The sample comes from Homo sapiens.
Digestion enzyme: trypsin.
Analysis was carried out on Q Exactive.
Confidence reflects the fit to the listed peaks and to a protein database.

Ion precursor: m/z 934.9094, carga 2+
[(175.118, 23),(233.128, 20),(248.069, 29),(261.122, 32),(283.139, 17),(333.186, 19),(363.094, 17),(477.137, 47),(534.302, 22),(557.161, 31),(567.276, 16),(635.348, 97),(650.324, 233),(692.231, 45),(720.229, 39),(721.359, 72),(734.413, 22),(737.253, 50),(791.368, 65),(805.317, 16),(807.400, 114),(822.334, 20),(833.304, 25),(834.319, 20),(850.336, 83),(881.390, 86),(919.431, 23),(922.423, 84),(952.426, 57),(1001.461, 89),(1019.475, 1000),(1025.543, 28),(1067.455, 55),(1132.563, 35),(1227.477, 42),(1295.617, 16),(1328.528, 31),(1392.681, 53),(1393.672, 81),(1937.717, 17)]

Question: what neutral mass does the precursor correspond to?
1867.804 Da = 2 × (m/z − 1.00728).

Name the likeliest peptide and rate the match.
SC(+57.02)DNPYIPN(+0.98)GDYSPLR
Estimated confidence: near certain, 99%
Other possibilities: none found

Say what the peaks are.
175.118 y1, 233.128 internal PY-CO, 248.069 b2, 261.122 internal PY, 363.094 b3, 477.137 b4, 557.161 b5-NH3, 635.348 y5, 720.229 b6-NH3, 737.253 b6, 807.400 y7, 833.304 b7-NH3, 850.336 b7, 922.423 y8, 1001.461 y9-H2O, 1019.475 y9, 1132.563 y10, 1295.617 y11, 1392.681 y12

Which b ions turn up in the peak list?
b2, b3, b4, b6 and b7.

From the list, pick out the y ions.
y1, y5, y7, y8, y9, y10, y11 and y12.

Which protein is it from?
Complement factor H (CFH, P08603), residues 266 to 281.